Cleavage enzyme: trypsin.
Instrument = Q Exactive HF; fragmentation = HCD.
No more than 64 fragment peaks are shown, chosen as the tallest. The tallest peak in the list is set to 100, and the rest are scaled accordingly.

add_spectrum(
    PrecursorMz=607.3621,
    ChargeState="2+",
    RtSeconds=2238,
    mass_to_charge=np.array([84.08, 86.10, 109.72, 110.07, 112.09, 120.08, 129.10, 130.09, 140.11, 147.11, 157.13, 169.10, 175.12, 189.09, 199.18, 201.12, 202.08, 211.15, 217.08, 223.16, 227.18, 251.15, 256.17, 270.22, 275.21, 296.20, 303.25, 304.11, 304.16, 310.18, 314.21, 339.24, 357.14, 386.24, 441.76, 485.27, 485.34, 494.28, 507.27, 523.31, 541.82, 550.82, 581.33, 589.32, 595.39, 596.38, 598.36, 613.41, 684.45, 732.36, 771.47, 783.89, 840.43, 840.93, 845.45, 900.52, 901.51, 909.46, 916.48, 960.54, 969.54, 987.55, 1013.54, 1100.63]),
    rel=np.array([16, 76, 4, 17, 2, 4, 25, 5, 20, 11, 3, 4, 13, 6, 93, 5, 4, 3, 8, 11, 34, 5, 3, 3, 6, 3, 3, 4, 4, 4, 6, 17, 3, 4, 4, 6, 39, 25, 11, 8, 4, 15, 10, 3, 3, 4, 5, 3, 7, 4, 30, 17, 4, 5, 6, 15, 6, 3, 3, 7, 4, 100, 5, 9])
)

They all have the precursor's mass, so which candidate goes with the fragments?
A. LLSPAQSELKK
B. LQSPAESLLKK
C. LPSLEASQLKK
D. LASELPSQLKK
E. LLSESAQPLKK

E (LLSESAQPLKK). Matched fragment ions of the b and y series: 9 for A, 4 for B, 5 for C, 4 for D and 14 for E.

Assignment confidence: 99%
Fragment ions:
ion	m/z
imm(K-NH3)	84.08
imm(L/I)	86.10
y1-H2O	129.10
y1-NH3	130.09
y1	147.11
int(SE-CO)	189.09
a2	199.18
int(LS)	201.12
int(PL)	211.15
int(SE)	217.08
b2	227.18
y2	275.21
b3-H2O	296.20
int(SES)	304.11
b3	314.21
int(PLK)	339.24
y7++	386.24
y8-H2O++	441.76
y9-H2O++	485.27
y4	485.34
y9++	494.28
y10-H2O++	541.82
y10++	550.82
y5-NH3	596.38
precursor-H2O++	598.36
y5	613.41
y6	684.45
y7	771.47
y8	900.52
y9-H2O	969.54
y9	987.55
y10	1100.63